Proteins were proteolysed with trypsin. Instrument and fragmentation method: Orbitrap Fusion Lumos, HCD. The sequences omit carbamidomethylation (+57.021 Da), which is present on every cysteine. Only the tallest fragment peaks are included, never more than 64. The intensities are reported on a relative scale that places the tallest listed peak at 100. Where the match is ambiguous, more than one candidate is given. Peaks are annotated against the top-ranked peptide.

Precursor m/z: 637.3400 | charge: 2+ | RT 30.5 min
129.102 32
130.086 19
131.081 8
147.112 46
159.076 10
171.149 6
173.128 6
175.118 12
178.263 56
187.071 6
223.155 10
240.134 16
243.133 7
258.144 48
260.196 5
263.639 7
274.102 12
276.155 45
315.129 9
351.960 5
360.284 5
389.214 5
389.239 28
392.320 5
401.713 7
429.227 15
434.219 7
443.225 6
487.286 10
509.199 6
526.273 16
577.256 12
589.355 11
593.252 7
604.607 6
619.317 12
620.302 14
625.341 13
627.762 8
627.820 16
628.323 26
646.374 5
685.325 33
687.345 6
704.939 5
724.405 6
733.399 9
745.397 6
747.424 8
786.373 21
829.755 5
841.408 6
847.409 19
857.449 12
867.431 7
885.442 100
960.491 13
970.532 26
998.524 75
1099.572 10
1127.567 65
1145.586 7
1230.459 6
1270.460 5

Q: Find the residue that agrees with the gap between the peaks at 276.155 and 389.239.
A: The spacing comes out at 113.084. That corresponds to leucine or isoleucine (L/I), residue mass 113.084.

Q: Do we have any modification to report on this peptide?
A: No modification to report.

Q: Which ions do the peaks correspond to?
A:
147.112	y1+
276.155	y2+
389.239	y3+
589.355	y5+
487.286	y8++
685.325	b6+
786.373	b7+
885.442	b8+
443.225	b8++
998.524	b9+
1127.567	b10+
129.102	y1-H2O+
130.086	y1-NH3+
258.144	y2-H2O+
867.431	b8-H2O+
434.219	b8-H2O++
857.449	a8+
970.532	a9+
1099.572	a10+
243.133	internal IE

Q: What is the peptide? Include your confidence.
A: ANDRLDTVIEK
Est. probability: 99%

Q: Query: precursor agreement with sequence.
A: The error is -1.5 ppm, given a calculated m/z of 637.3410.

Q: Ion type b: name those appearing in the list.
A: b6, b7, b8, b9 and b10.

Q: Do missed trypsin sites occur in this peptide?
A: The count is 1, after R4.

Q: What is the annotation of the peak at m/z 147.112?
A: For m/z 147.112, the assignment is y1+: the last residue (K), charge 1+.